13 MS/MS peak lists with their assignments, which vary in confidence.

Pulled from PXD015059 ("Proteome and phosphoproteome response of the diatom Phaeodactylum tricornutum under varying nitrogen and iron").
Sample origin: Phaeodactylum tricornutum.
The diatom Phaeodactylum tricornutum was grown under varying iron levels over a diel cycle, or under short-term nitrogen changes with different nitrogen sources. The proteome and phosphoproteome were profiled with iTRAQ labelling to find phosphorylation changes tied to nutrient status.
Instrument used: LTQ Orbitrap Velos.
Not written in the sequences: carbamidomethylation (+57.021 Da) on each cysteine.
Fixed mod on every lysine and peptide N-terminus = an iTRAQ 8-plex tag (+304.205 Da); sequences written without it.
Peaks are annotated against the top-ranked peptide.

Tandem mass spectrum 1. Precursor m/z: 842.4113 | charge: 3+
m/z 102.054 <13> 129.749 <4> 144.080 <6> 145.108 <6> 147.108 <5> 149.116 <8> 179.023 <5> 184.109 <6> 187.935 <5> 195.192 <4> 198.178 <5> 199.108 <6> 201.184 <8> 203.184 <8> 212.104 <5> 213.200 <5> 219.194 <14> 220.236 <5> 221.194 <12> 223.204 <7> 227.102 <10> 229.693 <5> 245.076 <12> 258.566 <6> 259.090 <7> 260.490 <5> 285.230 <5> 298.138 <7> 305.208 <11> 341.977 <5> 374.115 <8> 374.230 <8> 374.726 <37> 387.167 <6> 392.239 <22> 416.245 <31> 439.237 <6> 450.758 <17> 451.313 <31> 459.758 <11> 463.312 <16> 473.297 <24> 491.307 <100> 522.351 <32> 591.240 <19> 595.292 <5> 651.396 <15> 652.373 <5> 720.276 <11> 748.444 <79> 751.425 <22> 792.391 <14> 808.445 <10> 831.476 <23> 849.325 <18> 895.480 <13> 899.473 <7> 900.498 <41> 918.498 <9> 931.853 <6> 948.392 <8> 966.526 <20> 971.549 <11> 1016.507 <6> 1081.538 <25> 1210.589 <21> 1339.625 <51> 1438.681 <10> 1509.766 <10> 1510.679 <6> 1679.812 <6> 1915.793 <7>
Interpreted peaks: -
Assignment: unidentified
Neutral mass: 2524.212 Da

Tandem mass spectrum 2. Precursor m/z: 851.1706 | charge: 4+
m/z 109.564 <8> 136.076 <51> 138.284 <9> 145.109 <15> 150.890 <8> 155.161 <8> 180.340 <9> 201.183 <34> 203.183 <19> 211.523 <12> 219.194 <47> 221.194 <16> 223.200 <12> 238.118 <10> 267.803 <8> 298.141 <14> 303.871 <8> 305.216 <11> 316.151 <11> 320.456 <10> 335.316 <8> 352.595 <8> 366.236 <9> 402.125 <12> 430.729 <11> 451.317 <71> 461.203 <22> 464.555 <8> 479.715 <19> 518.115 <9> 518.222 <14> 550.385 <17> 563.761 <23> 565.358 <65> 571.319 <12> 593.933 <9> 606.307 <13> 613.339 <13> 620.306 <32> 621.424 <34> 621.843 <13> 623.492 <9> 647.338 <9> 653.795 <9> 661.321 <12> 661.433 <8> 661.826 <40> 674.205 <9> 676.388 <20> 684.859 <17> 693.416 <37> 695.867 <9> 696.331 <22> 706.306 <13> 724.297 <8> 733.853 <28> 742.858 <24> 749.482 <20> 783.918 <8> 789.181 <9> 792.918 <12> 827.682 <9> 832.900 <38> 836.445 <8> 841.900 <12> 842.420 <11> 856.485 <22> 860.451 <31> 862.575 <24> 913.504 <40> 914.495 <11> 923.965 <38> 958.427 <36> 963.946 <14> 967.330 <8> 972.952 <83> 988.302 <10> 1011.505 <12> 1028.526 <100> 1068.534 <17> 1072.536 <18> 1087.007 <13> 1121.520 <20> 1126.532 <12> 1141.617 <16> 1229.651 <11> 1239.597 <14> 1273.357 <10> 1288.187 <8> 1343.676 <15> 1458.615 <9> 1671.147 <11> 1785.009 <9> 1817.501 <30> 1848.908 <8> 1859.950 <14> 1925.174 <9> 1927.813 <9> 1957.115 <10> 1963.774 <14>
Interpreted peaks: -
Assignment: not identified
Neutral mass: 3400.653 Da

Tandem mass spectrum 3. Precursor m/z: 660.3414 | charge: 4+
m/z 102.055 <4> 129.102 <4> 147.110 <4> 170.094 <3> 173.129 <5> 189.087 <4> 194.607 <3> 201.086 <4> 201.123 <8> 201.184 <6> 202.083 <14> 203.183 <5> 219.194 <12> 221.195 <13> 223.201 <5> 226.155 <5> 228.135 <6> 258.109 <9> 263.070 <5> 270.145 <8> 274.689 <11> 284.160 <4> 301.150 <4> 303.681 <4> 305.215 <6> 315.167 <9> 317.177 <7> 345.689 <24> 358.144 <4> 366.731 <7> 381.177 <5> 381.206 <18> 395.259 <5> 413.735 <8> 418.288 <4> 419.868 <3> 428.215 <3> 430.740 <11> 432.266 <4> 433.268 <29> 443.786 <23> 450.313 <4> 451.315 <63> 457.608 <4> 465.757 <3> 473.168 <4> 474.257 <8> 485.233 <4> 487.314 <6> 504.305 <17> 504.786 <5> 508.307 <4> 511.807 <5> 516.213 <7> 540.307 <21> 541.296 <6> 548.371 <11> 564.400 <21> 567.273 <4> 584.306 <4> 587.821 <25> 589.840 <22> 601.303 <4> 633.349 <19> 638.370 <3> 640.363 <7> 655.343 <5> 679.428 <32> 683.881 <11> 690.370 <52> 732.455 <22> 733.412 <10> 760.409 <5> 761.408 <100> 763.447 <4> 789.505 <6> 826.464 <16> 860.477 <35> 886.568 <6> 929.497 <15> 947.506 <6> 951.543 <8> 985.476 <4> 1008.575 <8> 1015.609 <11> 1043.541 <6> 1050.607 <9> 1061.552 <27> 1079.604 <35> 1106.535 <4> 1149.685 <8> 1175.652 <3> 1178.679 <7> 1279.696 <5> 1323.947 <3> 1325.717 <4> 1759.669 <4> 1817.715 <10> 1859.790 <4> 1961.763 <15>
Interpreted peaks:
immonium E 102.055
internal LS-CO 173.129
internal ST 189.087
internal AE 201.086
internal LS 201.123
internal SN 202.083
internal NL 228.135
internal AEG 258.109
internal M[+15.9949]D 263.070
internal VSN 301.150
intact tag 305.215
internal SNL 315.167
y4 2+ 413.735
b1 433.268
y1 451.315
b2 504.305
y6-H3PO4 2+ 504.786
y7-H3PO4 2+ 540.307
y2 564.400
y8-H3PO4 2+ 589.840
b3 633.349
y9-H3PO4 2+ 640.363
y3 679.428
y10-H3PO4 2+ 683.881
b4 690.370
a5 733.412
b5 761.408
y4 826.464
b6 860.477
b7-H2O 929.497
b7 947.506
y6-H3PO4 1008.575
b8-H2O 1043.541
b8 1061.552
y7-H3PO4 1079.604
y6 1106.535
y8-H3PO4 1178.679
Assignment: QAEGAVSNLSTVAS[+79.9663]LM[+15.9949]DLK
Confidence: 0.99
Backbone bonds with an ion: 13 of 18; Neutral mass: 2637.336 Da

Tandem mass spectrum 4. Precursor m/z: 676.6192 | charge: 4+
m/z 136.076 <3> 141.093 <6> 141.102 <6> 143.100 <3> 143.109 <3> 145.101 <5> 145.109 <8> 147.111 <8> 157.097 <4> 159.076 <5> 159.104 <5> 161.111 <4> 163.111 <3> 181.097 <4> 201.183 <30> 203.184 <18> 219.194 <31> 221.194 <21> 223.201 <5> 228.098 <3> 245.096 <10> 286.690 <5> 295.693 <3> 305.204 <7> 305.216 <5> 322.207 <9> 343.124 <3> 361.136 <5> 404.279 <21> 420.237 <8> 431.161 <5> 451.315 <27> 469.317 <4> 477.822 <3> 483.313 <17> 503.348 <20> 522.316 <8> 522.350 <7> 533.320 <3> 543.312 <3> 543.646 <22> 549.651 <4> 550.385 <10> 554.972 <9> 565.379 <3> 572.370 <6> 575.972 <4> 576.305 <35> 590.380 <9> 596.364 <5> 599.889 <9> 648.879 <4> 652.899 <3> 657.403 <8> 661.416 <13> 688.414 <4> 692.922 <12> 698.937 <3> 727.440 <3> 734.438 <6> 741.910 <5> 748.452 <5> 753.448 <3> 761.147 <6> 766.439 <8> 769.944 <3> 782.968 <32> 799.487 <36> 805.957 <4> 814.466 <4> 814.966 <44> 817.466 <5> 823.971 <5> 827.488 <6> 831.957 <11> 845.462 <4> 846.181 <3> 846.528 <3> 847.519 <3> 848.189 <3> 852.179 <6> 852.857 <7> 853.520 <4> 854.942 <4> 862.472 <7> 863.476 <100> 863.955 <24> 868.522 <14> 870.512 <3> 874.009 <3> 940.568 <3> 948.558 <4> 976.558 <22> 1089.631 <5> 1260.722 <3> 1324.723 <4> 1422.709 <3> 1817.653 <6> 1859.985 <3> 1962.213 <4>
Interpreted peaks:
internal SA 159.076
internal PM[+15.9949] 245.096
intact tag 305.216
internal SASD 361.136
b1 404.279
internal PM[+15.9949]AD 431.161
y1 451.315
b2 503.348
y2 550.385
y4 2+ 565.379
b3-H2O 572.370
y9 3+ 576.305
b3 590.380
y5-H3PO4 2+ 599.889
y5 2+ 648.879
y6-H3PO4 2+ 657.403
b4 661.416
y7-H3PO4 2+ 692.922
y7 2+ 741.910
b5 748.452
y8-H3PO4 2+ 766.439
y9-H3PO4 2+ 814.966
y9-CH4SO 2+ 831.957
b6-H2O 845.462
y9-H2O 2+ 854.942
b6 863.476
y9 2+ 863.955
a7 948.558
b7 976.558
Assignment: VVSASDIPM[+15.9949]ADS[+79.9663]FKVK selected as M+1
Confidence: 0.99
Backbone bonds with an ion: 12 of 15; Neutral mass: 2702.448 Da (M+1 peak)

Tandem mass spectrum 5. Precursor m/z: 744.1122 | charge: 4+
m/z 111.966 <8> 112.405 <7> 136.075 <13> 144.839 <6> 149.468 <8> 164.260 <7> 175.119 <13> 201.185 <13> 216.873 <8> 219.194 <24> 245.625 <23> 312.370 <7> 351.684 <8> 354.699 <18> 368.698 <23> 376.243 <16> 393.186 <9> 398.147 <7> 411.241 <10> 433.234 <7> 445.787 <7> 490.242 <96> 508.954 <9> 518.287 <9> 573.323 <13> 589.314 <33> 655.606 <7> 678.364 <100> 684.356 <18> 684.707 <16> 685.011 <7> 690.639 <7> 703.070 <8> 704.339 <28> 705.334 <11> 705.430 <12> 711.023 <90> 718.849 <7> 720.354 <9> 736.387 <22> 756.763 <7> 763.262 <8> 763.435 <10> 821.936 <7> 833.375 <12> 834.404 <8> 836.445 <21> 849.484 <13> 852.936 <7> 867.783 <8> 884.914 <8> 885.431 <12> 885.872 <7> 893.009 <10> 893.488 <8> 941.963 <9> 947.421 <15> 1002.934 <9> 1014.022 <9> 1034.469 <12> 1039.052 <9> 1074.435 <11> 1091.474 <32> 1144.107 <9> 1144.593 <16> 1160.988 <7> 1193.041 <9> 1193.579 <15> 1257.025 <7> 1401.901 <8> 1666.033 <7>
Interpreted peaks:
immonium Y 136.075
y1 175.119
y4 2+ 245.625
b1 376.243
y3 393.186
y4 490.242
b3-H3PO4 573.323
y5 589.314
y6 704.339
y6 iso1 705.334
b7-H3PO4 2+ 705.430
b4-H3PO4 736.387
y7 833.375
b9-H3PO4 2+ 836.445
b5-H3PO4 849.484
b9 2+ 885.431
b10-H3PO4 2+ 893.009
b10 2+ 941.963
b5 947.421
b12 2+ 1014.022
y9 1034.469
y10-NH3 1074.435
y10 1091.474
b15-H3PO4 2+ 1144.107
b15-H3PO4 2+ iso1 1144.593
b15 2+ 1193.041
b16-H3PO4 2+ 1193.579
Assignment: AQS[+79.9663]YIQKDM[+15.9949]IGSNEDVPMSR
Confidence: 0.99
Backbone bonds with an ion: 12 of 19; Neutral mass: 2972.420 Da

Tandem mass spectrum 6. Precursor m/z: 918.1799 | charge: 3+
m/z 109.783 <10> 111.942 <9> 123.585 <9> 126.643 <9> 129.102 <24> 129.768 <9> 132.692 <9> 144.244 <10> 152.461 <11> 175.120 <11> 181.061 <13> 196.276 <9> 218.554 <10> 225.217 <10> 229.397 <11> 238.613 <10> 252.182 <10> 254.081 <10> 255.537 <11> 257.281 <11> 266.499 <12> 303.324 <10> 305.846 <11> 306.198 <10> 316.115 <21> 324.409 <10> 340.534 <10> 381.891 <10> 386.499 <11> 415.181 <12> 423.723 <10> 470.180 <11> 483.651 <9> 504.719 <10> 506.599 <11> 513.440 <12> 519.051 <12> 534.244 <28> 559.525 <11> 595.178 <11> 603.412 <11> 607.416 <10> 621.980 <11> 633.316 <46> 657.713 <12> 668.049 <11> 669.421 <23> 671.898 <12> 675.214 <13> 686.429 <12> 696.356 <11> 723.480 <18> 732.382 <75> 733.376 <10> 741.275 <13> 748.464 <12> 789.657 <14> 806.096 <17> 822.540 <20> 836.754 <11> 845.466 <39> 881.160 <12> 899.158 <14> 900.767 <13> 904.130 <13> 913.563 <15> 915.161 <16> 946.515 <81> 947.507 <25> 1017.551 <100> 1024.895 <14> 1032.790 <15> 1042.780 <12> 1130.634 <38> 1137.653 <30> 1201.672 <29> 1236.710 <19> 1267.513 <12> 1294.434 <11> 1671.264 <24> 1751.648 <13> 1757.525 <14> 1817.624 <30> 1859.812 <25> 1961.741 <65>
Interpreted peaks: -
Assignment: no reliable match
Neutral mass: 2751.518 Da

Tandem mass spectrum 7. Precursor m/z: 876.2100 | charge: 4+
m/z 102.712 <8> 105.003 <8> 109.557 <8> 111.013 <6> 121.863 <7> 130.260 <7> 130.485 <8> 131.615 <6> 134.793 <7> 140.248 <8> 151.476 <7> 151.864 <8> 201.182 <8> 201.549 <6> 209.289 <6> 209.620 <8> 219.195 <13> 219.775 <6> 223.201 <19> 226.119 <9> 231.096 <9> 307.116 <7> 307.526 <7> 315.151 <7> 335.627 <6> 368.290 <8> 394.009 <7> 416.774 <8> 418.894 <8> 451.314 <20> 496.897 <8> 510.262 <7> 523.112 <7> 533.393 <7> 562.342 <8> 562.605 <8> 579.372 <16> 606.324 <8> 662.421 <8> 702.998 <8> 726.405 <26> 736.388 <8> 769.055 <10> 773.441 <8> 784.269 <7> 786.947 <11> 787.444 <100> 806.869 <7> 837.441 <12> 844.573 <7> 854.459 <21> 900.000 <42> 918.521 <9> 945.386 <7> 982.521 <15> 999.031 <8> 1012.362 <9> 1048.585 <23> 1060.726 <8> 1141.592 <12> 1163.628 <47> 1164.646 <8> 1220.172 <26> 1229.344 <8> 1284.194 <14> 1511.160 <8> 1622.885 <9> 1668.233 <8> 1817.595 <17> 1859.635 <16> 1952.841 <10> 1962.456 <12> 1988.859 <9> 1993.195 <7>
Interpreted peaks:
internal PGA 226.119
y1 451.314
y2-NH3 562.342
y2 579.372
y3 726.405
b4 736.388
b8 2+ 787.444
y4-NH3 837.441
y4 854.459
b11 2+ 900.000
y5-CH4SO 918.521
y5 982.521
b13 2+ 999.031
b14 2+ 1048.585
b7 1141.592
Assignment: ATCVYLEKPGAPTVT[+79.9663]ELQQM[+15.9949]QK selected as M+1
Confidence: 0.85
Runners-up: ATCVYLEKPGAPT[+79.9663]VTELQQM[+15.9949]QK selected as M+1 (prob. 0.15)
Backbone bonds with an ion: 11 of 21; Neutral mass: 3500.811 Da (M+1 peak)

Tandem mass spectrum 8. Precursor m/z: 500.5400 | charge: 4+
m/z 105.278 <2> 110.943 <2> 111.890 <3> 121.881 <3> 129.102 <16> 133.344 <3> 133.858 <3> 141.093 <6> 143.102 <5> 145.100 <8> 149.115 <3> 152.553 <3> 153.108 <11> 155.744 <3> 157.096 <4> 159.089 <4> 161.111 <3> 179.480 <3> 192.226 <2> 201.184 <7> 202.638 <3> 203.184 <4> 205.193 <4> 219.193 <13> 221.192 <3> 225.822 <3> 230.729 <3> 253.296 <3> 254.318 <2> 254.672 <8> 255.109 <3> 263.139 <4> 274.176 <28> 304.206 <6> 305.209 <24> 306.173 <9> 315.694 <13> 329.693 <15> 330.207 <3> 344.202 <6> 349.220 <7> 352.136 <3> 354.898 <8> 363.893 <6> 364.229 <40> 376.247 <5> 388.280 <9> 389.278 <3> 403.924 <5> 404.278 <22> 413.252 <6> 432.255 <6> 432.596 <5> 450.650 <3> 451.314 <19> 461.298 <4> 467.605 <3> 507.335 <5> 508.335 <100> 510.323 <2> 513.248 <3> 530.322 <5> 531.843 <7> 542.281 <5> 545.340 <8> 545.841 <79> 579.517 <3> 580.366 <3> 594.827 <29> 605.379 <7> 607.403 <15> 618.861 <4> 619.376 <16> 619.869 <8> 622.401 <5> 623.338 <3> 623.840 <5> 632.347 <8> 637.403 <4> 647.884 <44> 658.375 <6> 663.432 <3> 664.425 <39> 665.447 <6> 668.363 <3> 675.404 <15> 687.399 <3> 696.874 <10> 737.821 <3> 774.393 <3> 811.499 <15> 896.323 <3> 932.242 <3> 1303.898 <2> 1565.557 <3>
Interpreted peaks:
internal GV-CO 129.102
internal GV 157.096
y2 2+ 254.672
y3 2+ 304.206
intact tag 305.209
b1 404.278
y1 451.314
b2 461.298
y2 508.335
b3-H3PO4 530.322
b5-H3PO4 2+ 545.841
internal KF 580.366
b5 2+ 594.827
y3 607.403
b6-H3PO4 2+ 619.376
b6-H3PO4 2+ iso1 619.869
y6 2+ 622.401
b7-H3PO4 2+ 647.884
b4-H3PO4 658.375
y4 664.425
b6 2+ 668.363
b7 2+ 696.874
y5 811.499
Assignment: VGS[+79.9663]QKFGVGK
Confidence: 0.99
Backbone bonds with an ion: 8 of 9; Neutral mass: 1998.131 Da

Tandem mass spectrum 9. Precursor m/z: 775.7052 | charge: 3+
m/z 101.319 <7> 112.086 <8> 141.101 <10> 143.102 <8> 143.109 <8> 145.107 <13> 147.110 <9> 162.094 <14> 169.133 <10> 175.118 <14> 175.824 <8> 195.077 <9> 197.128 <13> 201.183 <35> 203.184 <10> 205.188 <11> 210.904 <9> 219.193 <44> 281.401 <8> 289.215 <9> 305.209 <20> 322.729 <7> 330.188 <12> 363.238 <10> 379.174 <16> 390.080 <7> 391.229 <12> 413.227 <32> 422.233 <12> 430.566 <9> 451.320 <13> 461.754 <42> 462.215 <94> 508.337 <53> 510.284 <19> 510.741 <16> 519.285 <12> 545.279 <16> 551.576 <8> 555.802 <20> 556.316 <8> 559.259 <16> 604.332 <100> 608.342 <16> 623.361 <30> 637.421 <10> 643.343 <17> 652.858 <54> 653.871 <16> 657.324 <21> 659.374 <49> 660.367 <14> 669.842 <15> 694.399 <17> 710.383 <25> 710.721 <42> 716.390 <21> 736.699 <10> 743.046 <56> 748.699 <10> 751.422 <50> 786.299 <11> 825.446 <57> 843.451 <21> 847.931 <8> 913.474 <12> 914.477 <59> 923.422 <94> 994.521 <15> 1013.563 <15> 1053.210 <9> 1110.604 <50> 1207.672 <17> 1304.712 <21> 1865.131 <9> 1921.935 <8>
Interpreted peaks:
immonium R-NH3 112.086
internal PV-CO 169.133
internal PV 197.128
intact tag 305.209
b3-H3PO4 2+ 330.188
b3 2+ 379.174
internal PPPV 391.229
y1 451.320
b5-H3PO4 2+ 462.215
y2 508.337
b6-H3PO4 2+ 510.741
y8 2+ 555.802
b7-H3PO4 2+ 559.259
y9 2+ 604.332
y3 623.361
y10 2+ 652.858
b9-H3PO4 2+ 657.324
b3-H3PO4 659.374
b3-H3PO4 iso1 660.367
y4 694.399
precursor-H3PO4 3+ 743.046
y5 751.422
y6 914.477
b5-H3PO4 923.422
y7 1013.563
y8 1110.604
y9 1207.672
y10 1304.712
Assignment: ERS[+79.9663]PS[+79.9663]PPPVYGADGK
Confidence: 0.99
Backbone bonds with an ion: 11 of 14; Neutral mass: 2324.094 Da

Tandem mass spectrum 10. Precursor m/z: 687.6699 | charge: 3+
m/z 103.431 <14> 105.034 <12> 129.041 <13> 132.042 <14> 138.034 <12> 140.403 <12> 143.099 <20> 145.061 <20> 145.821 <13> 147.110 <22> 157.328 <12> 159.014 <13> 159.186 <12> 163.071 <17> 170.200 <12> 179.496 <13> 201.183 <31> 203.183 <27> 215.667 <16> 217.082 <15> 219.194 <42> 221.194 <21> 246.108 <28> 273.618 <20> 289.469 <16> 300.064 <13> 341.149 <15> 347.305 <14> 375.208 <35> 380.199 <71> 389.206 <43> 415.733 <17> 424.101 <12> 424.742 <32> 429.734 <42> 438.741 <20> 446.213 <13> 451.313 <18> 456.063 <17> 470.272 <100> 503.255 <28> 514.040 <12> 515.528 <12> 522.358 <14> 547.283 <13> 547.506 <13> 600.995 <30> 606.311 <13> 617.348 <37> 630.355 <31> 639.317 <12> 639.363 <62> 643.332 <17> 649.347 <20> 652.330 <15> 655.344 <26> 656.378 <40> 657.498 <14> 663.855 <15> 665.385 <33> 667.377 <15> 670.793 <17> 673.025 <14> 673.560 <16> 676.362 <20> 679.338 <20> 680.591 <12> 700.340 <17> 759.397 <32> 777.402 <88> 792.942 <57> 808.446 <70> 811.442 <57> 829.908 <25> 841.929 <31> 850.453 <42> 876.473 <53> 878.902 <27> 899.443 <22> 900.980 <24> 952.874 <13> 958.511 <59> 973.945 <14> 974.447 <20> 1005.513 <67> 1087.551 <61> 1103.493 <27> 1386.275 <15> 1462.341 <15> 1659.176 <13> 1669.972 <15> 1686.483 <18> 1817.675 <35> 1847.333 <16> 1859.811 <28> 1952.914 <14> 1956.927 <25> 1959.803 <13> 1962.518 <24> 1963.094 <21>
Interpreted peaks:
y2-H2O 145.061
y2 163.071
y3-H2O 246.108
y10-NH3 2+ 679.338
b6-H3PO4 777.402
b10-H3PO4 2+ 792.942
y5 811.442
b10 2+ 841.929
b11-H3PO4 2+ 850.453
b7-H3PO4 876.473
b11 2+ 899.443
b12-H3PO4 2+ 900.980
y6 958.511
b7 974.447
b8-H3PO4 1005.513
y7 1087.551
b8 1103.493
Assignment: S[+79.9663]ASGSTVEFKDTGS
Confidence: 0.40
Runners-up: SAS[+79.9663]GSTVEFKDTGS (prob. 0.40); SASGS[+79.9663]TVEFKDTGS (prob. 0.20)
Neutral mass: 2059.988 Da

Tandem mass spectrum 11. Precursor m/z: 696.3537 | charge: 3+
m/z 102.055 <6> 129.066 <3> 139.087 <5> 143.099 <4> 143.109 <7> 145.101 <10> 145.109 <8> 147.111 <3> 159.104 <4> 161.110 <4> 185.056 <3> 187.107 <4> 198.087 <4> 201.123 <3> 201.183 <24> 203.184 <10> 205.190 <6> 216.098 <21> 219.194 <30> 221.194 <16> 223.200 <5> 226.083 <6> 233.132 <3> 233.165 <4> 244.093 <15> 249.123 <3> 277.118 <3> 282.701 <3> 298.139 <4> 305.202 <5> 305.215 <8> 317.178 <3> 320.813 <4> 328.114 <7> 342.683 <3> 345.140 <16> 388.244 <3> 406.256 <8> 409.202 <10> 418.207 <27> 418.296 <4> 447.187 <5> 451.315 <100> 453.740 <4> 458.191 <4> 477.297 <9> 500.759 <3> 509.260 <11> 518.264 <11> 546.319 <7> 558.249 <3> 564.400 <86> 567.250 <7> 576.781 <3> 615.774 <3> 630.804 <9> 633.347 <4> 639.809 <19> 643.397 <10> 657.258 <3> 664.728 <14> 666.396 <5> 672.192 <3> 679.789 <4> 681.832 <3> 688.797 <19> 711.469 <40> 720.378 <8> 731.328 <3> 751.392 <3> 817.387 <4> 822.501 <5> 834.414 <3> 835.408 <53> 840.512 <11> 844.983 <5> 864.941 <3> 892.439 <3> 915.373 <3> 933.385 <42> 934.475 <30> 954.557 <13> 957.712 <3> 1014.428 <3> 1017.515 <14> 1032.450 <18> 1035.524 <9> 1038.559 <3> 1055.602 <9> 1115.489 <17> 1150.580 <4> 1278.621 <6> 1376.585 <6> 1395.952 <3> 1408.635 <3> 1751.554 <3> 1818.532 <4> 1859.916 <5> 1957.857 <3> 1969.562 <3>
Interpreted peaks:
immonium E 102.055
internal TN-H2O 198.087
internal VT 201.123
internal TN 216.098
internal NE-H2O 226.083
internal NE 244.093
internal EF-CO 249.123
internal EF 277.118
y2 2+ 282.701
intact tag 305.215
internal TNE 345.140
b1 406.256
y1 451.315
b2 477.297
b3-H3PO4 546.319
y2 564.400
b4-H3PO4 633.347
y3 711.469
b5-H3PO4 720.378
b4 731.328
y4-H2O 822.501
b6-H3PO4 835.408
y4 840.512
b6-H2O 915.373
b6 933.385
b7-H3PO4 934.475
y5 954.557
b7-H2O 1014.428
b7 1032.450
b8-H3PO4 1035.524
y6 1055.602
b8-H2O 1115.489
b10-H3PO4 1278.621
b10 1376.585
Assignment: TAS[+79.9663]SSDVTNEFLK
Confidence: 0.80
Runners-up: TASS[+79.9663]SDVTNEFLK (prob. 0.20)
Neutral mass: 2086.039 Da

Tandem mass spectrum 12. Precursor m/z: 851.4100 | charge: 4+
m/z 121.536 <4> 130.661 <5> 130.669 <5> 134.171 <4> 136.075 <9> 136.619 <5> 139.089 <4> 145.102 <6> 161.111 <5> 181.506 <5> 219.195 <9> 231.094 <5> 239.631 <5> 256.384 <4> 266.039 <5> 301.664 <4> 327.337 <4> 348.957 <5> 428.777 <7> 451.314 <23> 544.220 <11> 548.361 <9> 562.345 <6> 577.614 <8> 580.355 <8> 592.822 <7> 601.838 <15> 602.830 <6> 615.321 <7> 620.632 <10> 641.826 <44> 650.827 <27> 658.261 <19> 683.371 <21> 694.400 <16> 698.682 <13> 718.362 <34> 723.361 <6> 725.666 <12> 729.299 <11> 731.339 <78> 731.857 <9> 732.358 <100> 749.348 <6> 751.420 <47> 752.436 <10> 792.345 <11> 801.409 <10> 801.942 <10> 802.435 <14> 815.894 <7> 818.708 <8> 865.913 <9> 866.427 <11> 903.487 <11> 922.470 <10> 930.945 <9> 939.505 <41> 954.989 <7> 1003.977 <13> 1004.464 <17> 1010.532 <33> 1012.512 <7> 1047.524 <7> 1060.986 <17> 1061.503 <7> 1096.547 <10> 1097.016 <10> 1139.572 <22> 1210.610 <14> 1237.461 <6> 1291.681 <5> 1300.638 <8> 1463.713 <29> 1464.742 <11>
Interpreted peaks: -
Assignment: none found
Neutral mass: 3401.611 Da

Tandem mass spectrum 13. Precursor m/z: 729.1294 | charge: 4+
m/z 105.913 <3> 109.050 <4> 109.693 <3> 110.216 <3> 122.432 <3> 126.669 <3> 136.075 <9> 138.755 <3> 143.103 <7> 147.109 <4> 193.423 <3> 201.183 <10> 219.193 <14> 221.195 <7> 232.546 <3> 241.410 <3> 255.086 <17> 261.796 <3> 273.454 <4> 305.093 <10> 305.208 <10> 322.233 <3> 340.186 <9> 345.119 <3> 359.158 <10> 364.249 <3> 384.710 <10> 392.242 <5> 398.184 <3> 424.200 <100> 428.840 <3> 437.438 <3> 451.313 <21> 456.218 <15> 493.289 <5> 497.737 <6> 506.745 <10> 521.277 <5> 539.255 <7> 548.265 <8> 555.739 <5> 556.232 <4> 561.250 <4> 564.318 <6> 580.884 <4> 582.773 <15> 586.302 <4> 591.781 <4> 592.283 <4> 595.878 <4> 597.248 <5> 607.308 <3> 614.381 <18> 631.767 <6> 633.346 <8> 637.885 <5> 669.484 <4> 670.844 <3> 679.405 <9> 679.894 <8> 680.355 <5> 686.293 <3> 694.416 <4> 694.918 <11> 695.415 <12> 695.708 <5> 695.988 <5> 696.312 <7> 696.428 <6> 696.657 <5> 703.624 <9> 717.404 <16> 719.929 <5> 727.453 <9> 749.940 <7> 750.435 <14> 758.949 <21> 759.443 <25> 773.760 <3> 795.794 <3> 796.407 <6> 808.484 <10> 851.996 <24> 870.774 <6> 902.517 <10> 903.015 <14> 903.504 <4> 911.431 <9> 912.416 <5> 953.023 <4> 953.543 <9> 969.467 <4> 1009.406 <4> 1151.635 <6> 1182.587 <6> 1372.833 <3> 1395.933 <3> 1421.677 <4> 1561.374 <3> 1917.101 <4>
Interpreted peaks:
immonium Y 136.075
intact tag 305.208
a1 364.249
b1 392.242
y1 451.313
b2 493.289
b3 564.318
y2 614.381
b4-H3PO4 633.346
y5 2+ 637.885
y6 2+ 694.918
y6 2+ iso1 695.415
y3 727.453
y7-H2O 2+ 749.940
y7-NH3 2+ 750.435
y7 2+ 758.949
y7 2+ iso1 759.443
b5-H3PO4 796.407
y8 2+ 808.484
y9 2+ 851.996
y10 2+ 902.517
y10 2+ iso1 903.015
y10 2+ iso2 903.504
b6-H3PO4 911.431
y11 2+ 953.023
b6 1009.406
Assignment: STAS[+79.9663]YDTTSVQNDKLYK
Confidence: 0.98
Backbone bonds with an ion: 13 of 16; Neutral mass: 2912.488 Da